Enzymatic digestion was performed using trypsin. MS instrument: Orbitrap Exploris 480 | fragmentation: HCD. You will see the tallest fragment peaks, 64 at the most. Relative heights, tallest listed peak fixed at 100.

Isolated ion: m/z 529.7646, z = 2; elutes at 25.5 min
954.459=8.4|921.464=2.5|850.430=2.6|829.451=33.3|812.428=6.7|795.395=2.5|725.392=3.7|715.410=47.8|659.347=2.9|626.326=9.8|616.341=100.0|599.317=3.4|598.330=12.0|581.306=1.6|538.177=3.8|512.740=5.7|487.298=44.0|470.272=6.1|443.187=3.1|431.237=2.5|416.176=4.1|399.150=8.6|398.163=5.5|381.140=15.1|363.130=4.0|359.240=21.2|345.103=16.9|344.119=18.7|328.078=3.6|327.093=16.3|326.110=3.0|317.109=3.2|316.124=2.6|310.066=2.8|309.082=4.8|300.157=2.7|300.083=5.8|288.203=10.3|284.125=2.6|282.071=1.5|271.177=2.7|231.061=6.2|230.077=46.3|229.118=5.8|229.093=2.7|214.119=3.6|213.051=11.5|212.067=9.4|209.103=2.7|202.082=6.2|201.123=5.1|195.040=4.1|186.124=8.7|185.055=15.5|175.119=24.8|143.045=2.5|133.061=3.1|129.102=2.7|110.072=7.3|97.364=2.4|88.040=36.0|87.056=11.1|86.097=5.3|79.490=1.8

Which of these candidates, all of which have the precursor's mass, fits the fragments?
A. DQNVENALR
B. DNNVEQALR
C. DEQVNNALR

Selected: B, DNNVEQALR.

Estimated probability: 99%
Ions assigned: imm L/I at 86.097; imm N at 87.056; a1 at 88.040; y1 at 175.119; int(NV-CO) at 186.124; int(VE-CO) at 201.123; a2 at 202.082; b2-H2O at 212.067; b2-NH3 at 213.051; int(NV) at 214.119; int(NN) at 229.093; int(VE) at 229.118; b2 at 230.077; y2-NH3 at 271.177; y2 at 288.203; a3 at 316.124; b3-H2O at 326.110; b3-NH3 at 327.093; b3 at 344.119; y3 at 359.240; b4 at 443.187; y4-NH3 at 470.272; y4 at 487.298; y5-H2O at 598.330; y5-NH3 at 599.317; y5 at 616.341; y6 at 715.410; y7-NH3 at 812.428; y7 at 829.451